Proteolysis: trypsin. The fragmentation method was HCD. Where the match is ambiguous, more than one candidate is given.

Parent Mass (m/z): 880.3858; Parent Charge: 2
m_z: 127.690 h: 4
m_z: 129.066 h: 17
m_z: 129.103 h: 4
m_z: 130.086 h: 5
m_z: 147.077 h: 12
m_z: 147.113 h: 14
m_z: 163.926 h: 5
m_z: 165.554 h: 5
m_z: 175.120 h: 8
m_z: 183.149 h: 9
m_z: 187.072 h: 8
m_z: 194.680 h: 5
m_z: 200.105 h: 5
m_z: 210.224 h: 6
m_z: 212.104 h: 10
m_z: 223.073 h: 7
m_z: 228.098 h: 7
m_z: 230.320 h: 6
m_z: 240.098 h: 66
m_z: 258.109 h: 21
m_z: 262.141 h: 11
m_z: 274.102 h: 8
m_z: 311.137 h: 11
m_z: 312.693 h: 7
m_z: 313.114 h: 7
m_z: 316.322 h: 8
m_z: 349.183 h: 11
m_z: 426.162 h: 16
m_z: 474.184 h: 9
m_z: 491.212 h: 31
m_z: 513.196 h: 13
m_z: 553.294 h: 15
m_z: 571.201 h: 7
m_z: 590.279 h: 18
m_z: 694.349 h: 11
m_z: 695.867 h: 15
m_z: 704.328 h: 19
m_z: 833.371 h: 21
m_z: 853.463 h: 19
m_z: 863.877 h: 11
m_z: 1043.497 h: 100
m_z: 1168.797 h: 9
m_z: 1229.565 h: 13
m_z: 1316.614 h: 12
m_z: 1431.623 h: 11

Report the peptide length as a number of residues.
Residue count: 16.

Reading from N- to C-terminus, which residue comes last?
Lysine (K)

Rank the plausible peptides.
EQADSGEPIENVNDDK (0.99)

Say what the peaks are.
- y1, 147.113
- y2, 262.141
- y4, 491.212
- y5, 590.279
- y6, 704.328
- y7, 833.371
- y9, 1043.497
- y11, 1229.565
- y12, 1316.614
- y13, 1431.623
- b2, 258.109
- y1-H2O, 129.103
- y1-NH3, 130.086
- y4-NH3, 474.184
- b2-H2O, 240.098
- b3-H2O, 311.137
- b4-H2O, 426.162
- b5-H2O, 513.196
- b6-NH3, 571.201
- internal AD, 187.072
- internal QA, 200.105
- internal ADS, 274.102

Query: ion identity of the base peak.
The identity of the m/z 1043.497 peak is y9: the last 9 residues (PIENVNDDK), charge 1+.

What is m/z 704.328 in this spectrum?
Peak m/z 704.328 -> y6: the last 6 residues (NVNDDK), charge 1+.

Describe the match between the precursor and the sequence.
The mass error is +1.5 ppm, as the calculated m/z is 880.3845.